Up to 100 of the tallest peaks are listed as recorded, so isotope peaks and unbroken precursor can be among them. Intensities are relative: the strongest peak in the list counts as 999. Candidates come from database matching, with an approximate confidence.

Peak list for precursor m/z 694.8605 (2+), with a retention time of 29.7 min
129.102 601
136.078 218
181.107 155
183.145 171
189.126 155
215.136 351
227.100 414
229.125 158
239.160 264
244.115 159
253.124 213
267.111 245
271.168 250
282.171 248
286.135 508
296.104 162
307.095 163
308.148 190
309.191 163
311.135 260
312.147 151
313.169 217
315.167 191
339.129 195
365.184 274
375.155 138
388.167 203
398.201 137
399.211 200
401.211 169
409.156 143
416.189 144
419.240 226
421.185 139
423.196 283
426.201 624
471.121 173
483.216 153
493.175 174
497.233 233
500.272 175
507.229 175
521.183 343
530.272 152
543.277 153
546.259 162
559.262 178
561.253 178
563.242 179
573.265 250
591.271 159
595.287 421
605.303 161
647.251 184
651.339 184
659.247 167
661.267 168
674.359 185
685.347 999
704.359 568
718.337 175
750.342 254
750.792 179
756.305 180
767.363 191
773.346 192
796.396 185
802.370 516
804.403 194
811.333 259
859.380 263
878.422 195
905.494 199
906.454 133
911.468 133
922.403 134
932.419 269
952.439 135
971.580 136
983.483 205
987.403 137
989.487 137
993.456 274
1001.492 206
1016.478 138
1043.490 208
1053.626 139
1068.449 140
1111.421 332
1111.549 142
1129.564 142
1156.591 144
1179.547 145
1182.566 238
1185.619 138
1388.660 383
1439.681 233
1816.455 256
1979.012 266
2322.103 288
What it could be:
#1 GVEITGFPEAQALG | 0.90
Theoretical neutral mass: 1387.6983 Da
Precursor error: +5.8 ppm
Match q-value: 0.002
Protein's organism: Homo sapiens
Neutral mass: 1387.706 Da
Matched peaks:
189.126: y2
685.347: y7
286.135: b3
500.272: b5
704.359: b7
1001.492: b10
1129.564: b11
983.483: b10-H2O
1111.549: b11-H2O
1182.566: b12-H2O
129.102: a2

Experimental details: Organism(s): Homo sapiens. Experimental condition: run type: fraction series; strain: IHW09061; material: HLA-homozygous B lymphoblastoid cells; medium: RPMI with 15% fetal bovine serum and sodium pyruvate; extract: HLA-DQ-bound peptides (SPVL3 antibody affinity eluate); fraction: RP-HPLC fraction 23. Peptides analyzed as is, no protease digest. The instrument was TripleTOF 5600.